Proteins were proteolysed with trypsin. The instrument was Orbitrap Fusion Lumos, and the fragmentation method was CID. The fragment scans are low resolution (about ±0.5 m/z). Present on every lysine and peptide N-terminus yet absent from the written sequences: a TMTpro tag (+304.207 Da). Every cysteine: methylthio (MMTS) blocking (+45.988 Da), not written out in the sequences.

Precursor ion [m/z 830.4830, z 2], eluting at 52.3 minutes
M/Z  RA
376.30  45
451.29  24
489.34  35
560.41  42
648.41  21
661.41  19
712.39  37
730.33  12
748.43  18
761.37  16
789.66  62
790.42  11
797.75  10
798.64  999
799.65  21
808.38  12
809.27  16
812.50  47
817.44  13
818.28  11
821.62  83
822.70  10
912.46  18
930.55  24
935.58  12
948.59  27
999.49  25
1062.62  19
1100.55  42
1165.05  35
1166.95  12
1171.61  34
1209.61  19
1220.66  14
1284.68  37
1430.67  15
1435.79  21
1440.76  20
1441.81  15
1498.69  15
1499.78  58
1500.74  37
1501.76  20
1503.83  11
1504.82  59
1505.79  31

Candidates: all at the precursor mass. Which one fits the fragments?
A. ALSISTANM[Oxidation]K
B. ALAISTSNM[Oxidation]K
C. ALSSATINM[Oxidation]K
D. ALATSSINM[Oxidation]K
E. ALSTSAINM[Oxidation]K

Pick D, ALATSSINM[Oxidation]K.

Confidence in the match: confident
Fragment assignments: 451.29 y_1 | 712.39 y_3 | 999.49 y_6 | 1100.55 y_7 | 1171.61 y_8 | 1284.68 y_9 | 376.30 b_1 | 489.34 b_2 | 560.41 b_3 | 661.41 b_4 | 748.43 b_5 | 948.59 b_7 | 1062.62 b_8 | 1209.61 b_9 | 817.44 b_6-H2O | 930.55 b_7-H2O | 821.62 prec-H2O^2